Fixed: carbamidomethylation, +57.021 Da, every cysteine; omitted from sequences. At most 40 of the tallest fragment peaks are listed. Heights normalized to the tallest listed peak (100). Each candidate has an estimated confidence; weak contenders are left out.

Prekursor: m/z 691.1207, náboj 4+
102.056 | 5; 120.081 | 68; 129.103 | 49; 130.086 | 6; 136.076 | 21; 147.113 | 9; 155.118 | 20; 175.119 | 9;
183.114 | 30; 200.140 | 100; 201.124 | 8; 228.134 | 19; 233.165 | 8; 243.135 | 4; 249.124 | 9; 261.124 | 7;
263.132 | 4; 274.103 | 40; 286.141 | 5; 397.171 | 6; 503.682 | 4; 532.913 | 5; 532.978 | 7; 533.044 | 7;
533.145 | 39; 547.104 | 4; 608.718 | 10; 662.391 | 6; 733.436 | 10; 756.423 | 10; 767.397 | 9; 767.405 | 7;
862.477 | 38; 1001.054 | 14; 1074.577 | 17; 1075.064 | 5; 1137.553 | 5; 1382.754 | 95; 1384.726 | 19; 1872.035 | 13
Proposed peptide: NLTGDLFETFLKPYFLEAYRPVK
Estimated probability: 90%
Calculated monoisotopic mass: 2760.4527 Da
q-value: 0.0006
Protein: Valosin-containing protein homolog (Tb10.70.1190, Q38B27)
Species: Trypanosoma brucei
Precursor neutral mass: 2760.454 Da
Stretches of unproven order: N1-L2, T3-L6, T9-K12, P13-L16, Y19-V22
Interpreted peaks: imm. E 102.056, imm. F 120.081, y1-H2O 129.103, y1-NH3 130.086, imm. Y 136.076, y1 147.113, a2 200.140, b2 228.134, internal LE 243.135, internal TF 249.124, internal PY 261.124, internal TGD 274.103, internal GDL 286.141, y5 662.391, y6 733.436, y7 862.477, y16^2+ 1001.054, y17^2+ 1074.577, y11 1382.754, y15 1872.035

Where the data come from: Derived from Trypanosoma brucei. Cleavage enzyme: trypsin. Acquired on Q Exactive. Note that fragments of known charge are reported as if singly charged.